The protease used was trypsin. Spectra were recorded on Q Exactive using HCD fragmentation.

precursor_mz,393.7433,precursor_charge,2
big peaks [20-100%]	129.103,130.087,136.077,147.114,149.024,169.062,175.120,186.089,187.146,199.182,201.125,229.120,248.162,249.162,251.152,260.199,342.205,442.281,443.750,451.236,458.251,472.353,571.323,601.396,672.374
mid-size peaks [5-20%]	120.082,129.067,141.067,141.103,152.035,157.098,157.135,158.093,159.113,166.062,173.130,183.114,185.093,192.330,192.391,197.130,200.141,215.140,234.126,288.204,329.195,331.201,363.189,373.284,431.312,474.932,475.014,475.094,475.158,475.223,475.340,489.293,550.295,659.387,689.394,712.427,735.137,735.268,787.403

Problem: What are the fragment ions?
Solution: 129.103 [y1-H2O]; 130.087 [y1-NH3]; 147.114 [y1]; 158.093 [a2]; 169.062 [b2-NH3]; 186.089 [b2]; 260.199 [y2]; 342.205 [internal EVL]; 373.284 [y3]; 472.353 [y4]; 601.396 [y5]; 712.427 [y6-NH3]

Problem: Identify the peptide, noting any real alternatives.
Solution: GQEVLIK
Conf.: 0.99
Other possibilities: nothing close

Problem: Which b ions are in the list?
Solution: b2.

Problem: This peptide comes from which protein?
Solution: Acyl-CoA dehydrogenase family member 11 (ACAD11, Q709F0), residues 379 to 385.

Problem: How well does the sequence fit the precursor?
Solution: The error is +9.3 ppm, given a calculated m/z of 393.7396.

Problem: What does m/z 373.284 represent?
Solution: The peak at m/z 373.284 is assigned to y3, which represents the last 3 residues (LIK), charge 1+.